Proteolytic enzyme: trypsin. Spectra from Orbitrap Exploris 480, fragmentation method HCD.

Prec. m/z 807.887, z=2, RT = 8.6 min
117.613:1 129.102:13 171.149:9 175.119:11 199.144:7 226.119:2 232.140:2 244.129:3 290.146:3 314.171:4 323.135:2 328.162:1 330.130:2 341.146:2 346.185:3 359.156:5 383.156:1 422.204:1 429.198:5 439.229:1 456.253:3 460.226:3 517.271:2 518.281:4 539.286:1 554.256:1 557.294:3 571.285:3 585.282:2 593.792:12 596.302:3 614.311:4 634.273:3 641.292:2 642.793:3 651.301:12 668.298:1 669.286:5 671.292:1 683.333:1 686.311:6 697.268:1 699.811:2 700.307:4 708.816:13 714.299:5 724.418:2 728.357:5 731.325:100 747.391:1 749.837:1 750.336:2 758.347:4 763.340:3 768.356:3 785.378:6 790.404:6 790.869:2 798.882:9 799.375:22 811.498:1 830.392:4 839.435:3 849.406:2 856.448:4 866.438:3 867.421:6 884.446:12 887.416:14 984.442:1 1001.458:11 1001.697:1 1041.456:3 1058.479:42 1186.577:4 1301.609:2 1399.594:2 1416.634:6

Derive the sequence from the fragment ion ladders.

For precursor m/z 807.887 and charge 2+: neutral mass 1613.759 Da.

Stepping through the y ions from the C-terminus, beginning from water plus a proton (19.018):
y1 175.119: +156.101 = R
y2 232.140: +57.021 = G
y3 346.185: +114.045 = N
y4 460.226: +114.041 = N
y ion 634.273: +174.047 = a gap consistent with A + C, or S + S
y ion 731.325: +97.052 = P
y ion 830.392: +99.067 = V
y ion 887.416: +57.024 = G
y ion 1001.458: +114.042 = N
y ion 1058.479: +57.021 = G
y ion 1186.577: +128.098 = K
y ion 1301.609: +115.032 = D
y ion 1416.634: +115.025 = D
From the final y ion to the full peptide (MH+): 198.13 = perhaps V + V

The b-ion series, read from the N-terminus, with a start of 1.007 (one proton):
b2 199.144: +198.137 = perhaps V + V
b3 314.171: +115.027 = D
b4 429.198: +115.027 = D
b5 557.294: +128.096 = K
b6 614.311: +57.017 = G
b7 728.357: +114.046 = N
b8 785.378: +57.021 = G
b9 884.446: +99.068 = V

So far the sequence reads <gap 198.137>DDKGNGVP<gap 174.047>NNGR, with masses in place of the unread parts.

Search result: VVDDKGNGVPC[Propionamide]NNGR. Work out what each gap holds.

VV weighs 198.137, for the gap of 198.137.
C[Propionamide] weighs 174.046, for the gap of 174.047.
The whole peptide comes to 1613.758 Da, against 1613.759 measured.

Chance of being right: 0.90
Marked peaks:
  175.12 y1
  232.14 y2
  346.19 y3
  460.23 y4
  634.27 y5
  731.33 y6
  830.39 y7
  887.42 y8
  1001.46 y9
  1058.48 y10
  1186.58 y11
  593.79 y11^2
  1301.61 y12
  651.30 y12^2
  1416.63 y13
  708.82 y13^2
  758.35 y14^2
  199.14 b2
  314.17 b3
  429.20 b4
  557.29 b5
  614.31 b6
  728.36 b7
  785.38 b8
  884.45 b9
  714.30 y6-17
  1041.46 y10-17
  585.28 y11-17^2
  642.79 y12-17^2
  1399.59 y13-17
  699.81 y13-18^2
  700.31 y13-17^2
  749.84 y14-17^2
  539.29 b5-18
  596.30 b6-18
  768.36 b8-17
  866.44 b9-18
  867.42 b9-17
  171.15 a2
  856.45 a9
  798.88 parent-18^2
  799.38 parent-17^2
  244.13 internal DK
  328.16 internal GNGV
  330.13 internal VDD
  359.16 internal DDK
  750.34 y14-17^2 M+1